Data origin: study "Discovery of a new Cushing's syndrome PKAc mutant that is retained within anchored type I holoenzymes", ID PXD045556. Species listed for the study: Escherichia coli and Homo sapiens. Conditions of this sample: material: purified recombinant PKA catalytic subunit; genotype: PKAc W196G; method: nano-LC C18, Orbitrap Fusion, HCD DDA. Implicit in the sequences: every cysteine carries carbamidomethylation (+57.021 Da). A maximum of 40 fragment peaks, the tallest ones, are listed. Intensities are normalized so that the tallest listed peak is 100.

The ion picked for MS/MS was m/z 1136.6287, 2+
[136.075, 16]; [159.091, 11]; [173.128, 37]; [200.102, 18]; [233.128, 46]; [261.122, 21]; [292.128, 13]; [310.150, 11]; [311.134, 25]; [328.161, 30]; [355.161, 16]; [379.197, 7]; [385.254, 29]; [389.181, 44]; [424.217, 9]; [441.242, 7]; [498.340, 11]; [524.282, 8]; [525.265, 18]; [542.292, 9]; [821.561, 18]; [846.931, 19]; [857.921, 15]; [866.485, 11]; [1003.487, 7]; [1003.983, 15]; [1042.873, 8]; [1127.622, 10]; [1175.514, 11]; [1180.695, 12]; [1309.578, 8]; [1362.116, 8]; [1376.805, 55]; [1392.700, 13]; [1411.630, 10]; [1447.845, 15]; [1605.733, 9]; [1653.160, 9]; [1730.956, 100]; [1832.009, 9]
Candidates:
1. QAQLTPGEAPVCAQPLLIPLR, probability 0.99
PTMs: only the fixed ones; Formula: C101H170N28O29S; Precursor error: +0.8 ppm; Neutral mass: 2271.243 Da; Stretches of unproven order: Q1-A2, P6-E8, P10-V11, C12-Q14, P15-L17, P19-R21
Peak identities:
[136.075, 16] none; [159.091, 11] none; [173.128, 37] none; [200.102, 18] b2; [233.128, 46] none; [261.122, 21] none; [292.128, 13] none; [310.150, 11] b3-18; [311.134, 25] b3-17; [328.161, 30] b3; [355.161, 16] internal PGEA; [379.197, 7] none; [385.254, 29] y3; [389.181, 44] none; [424.217, 9] b4-17; [441.242, 7] b4; [498.340, 11] y4; [524.282, 8] b5-18; [525.265, 18] b5-17; [542.292, 9] b5; [821.561, 18] y7; [846.931, 19] none; [857.921, 15] none; [866.485, 11] none; [1003.487, 7] none; [1003.983, 15] none; [1042.873, 8] none; [1127.622, 10] precursor-18^2; [1175.514, 11] none; [1180.695, 12] y10; [1309.578, 8] none; [1362.116, 8] none; [1376.805, 55] y12; [1392.700, 13] none; [1411.630, 10] none; [1447.845, 15] y13; [1605.733, 9] none; [1653.160, 9] none; [1730.956, 100] y16; [1832.009, 9] y17